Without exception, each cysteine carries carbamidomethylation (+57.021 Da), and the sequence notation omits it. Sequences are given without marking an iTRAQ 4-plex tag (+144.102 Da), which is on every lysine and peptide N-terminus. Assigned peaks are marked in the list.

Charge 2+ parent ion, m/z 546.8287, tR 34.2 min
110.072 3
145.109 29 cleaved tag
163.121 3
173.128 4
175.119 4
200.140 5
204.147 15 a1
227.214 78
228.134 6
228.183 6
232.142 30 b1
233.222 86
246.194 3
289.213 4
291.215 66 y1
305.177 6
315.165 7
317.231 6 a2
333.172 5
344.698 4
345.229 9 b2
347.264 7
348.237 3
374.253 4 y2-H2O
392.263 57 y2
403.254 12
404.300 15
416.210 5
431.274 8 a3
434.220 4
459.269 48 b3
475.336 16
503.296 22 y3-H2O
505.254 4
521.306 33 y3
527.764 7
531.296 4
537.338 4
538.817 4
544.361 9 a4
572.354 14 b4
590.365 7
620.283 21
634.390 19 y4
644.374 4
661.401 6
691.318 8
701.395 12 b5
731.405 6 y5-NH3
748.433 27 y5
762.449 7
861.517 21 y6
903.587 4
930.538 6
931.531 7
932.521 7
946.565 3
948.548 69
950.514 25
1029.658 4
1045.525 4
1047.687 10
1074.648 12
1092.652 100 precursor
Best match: SLNIETK
Probability correct: 99%
Formula: C42[13C]6H85N11[15N]2O15
Theoretical neutral mass: 1091.6430 Da
Precursor mass error: -0.1 ppm
Matched intensity: 51%
Backbone bonds with an ion: 6 of 6
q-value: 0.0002
Protein's organism: Neisseria gonorrhoeae
Observed mass: 1091.643 Da
Another precursor seems to contribute: GMTADALK [z=2] - b2 333.172, y2 404.300, b3 434.220, y3 475.336, b4 505.254, y4 590.365, b5 620.283, y5 661.401, b6 691.318, y6 762.449

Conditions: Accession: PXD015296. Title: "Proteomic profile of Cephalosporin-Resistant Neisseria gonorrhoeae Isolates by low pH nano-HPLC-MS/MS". Sample species: Neisseria gonorrhoeae. The peptides come from proteins digested with trypsin. The peptides were measured on Q Exactive.